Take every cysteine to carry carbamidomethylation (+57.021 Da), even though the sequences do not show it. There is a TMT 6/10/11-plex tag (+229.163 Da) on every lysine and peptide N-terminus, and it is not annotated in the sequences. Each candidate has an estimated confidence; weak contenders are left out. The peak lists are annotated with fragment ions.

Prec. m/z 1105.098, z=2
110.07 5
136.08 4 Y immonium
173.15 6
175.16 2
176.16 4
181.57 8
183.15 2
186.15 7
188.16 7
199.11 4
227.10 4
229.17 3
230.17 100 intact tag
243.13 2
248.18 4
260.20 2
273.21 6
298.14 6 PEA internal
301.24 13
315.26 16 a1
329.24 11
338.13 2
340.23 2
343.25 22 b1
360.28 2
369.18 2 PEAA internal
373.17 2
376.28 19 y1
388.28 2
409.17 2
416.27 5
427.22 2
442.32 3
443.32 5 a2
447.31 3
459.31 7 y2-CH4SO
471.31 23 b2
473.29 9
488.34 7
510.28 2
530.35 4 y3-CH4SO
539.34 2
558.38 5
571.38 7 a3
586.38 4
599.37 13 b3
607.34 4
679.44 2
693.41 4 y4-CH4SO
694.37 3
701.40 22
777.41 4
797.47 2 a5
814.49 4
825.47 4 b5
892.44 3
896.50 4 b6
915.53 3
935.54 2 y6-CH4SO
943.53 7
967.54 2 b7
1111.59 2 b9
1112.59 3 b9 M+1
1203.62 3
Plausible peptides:
- LQQPEAASGVLEYAM[Oxidation]K 0.98
Molecular formula: C92[13C]8H163N21[15N]2O30S
Calculated monoisotopic mass: 2208.1866 Da
Cleavages seen: 8 of 15
Source protein: Serine/threonine-protein kinase mTOR (Mtor, Q9JLN9)
Organism: Mus musculus
Observed mass: 2208.181 Da

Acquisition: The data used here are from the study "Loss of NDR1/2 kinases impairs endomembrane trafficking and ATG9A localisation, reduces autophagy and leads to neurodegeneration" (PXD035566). Taxonomy: Mus musculus. Sample conditions: strain: C57BL/6J background; material: hippocampus; time: postnatal day 20; extract: total proteome (phospho-enrichment flow-through), high-pH reversed-phase fraction; tmt mix: 5 control and 5 Ndr1/2 double knockout hippocampi; fraction: high-pH fraction 4. Proteolysis was carried out with trypsin. Instrument: Orbitrap Eclipse; fragmentation: HCD.